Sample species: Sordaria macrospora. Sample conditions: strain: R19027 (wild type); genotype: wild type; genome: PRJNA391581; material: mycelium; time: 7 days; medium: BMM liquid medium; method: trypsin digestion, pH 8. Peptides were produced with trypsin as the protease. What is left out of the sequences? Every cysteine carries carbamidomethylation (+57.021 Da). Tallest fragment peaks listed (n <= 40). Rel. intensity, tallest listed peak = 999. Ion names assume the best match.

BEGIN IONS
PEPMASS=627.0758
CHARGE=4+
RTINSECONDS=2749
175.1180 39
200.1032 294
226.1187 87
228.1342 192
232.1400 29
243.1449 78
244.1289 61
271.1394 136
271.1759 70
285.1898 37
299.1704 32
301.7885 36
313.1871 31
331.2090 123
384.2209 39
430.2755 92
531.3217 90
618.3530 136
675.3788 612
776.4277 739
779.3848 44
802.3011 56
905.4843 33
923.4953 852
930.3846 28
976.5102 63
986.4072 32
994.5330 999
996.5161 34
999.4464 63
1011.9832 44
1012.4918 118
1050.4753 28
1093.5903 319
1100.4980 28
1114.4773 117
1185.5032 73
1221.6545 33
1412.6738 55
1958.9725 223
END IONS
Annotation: y1 +R 175.12 | y2 +G 232.14 | y3 +V 331.21 | y4 +V 430.28 | y5 +T 531.32 | y6 +S 618.35 | y7 +G 675.38 | y8 +T 776.43 | y9 +F 923.50 | y10 +A 994.53 | y11 +V 1093.59 | y19(2+) 1011.98 | b3 +VAG 228.13 | b4 +A 299.17 | b14 1412.67 | y9-H2O 905.48 | y10-H2O 976.51 | a4 271.18 | int(AGA) 200.10 | int(DK) 244.13 | int(AGAA) 271.14 | int(GAAI) 313.19
Assignment: VAGAAISSHM(ox)DIDKVAFTGSTVVGR [firm]
Mods: oxidation on M10
Theoretical neutral mass: 2504.2693 Da
Precursor error: +1.9 ppm
Matched intensity: 81%
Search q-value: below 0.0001
Taxon: Sordaria macrospora
Stretches of unproven order: V1-G3, A5-I6, S7-K14